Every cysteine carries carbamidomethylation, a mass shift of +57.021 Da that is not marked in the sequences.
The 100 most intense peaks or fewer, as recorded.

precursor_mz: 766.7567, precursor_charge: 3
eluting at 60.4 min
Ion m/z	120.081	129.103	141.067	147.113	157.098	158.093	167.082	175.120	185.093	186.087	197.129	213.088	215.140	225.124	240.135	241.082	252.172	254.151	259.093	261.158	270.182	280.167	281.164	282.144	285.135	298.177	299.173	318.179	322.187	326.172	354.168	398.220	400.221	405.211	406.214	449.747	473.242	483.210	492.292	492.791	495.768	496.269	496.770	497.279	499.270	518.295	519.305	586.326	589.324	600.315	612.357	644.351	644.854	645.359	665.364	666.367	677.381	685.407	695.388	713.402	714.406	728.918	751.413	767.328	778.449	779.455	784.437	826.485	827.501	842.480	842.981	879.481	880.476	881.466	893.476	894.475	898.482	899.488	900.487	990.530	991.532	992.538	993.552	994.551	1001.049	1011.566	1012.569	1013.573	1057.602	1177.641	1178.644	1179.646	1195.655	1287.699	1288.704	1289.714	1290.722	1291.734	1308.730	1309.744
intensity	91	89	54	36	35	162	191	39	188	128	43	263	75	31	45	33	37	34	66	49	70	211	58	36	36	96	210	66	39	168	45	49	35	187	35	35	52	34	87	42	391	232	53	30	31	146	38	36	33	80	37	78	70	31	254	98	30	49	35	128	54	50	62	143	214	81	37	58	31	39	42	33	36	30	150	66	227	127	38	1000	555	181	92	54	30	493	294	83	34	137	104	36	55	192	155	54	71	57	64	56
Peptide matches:
1) NALTTIHFIPSIPDIFLSGNK - secure, 99%
Mods: none; Formula: C107H168N26O30; Calculated mass: 2297.2420 Da; Precursor mass error: +2.7 ppm; Backbone bonds with an ion: 16 of 20; Organism: Homo sapiens; Precursor neutral mass: 2297.248 Da
Ion assignments:
147.113 y1
261.158 y2
318.179 y3
405.211 y4
518.295 y5
665.364 y6
778.449 y7
893.476 y8
990.530 y9
495.768 y9(2+)
1287.699 y12
644.351 y12(2+)
186.087 b2
299.173 b3
400.221 b4
751.413 b7
898.482 b8
449.747 b8(2+)
1011.566 b9
1195.655 b11
1308.730 b12
129.103 y1-18
281.164 b3-18
282.144 b3-17
880.476 b8-18
497.279 b9-18(2+)
1177.641 b11-18
589.324 b11-18(2+)
1290.722 b12-18
158.093 a2
157.098 internal PS-28
167.082 internal PS-18
185.093 internal PS
197.129 internal LT-18
213.088 internal PD
215.140 internal LT
280.167 internal IPS-18
285.135 internal HF
298.177 internal IPS
326.172 internal IPD
398.220 internal IHF
473.242 internal PDIF
499.270 internal TIHF
586.326 internal PDIFL
120.081 imm. F
406.214 y4 iso1
496.269 y9(2+) iso1
496.770 y9(2+) iso2
644.854 y12(2+) iso1
645.359 y12(2+) iso2
666.367 y6 iso1
779.455 y7 iso1
894.475 y8 iso1
899.488 b8 iso1
900.487 b8 iso2
991.532 y9 iso1
992.538 y9 iso2
1012.569 b9 iso1
1013.573 b9 iso2
1178.644 b11-18 iso1
1179.646 b11-18 iso2
1288.704 y12 iso1
1289.714 y12 iso2
1291.734 b12-18 iso1
1309.744 b12 iso1

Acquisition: Organism of origin: Homo sapiens. Peptides were fragmented with HCD.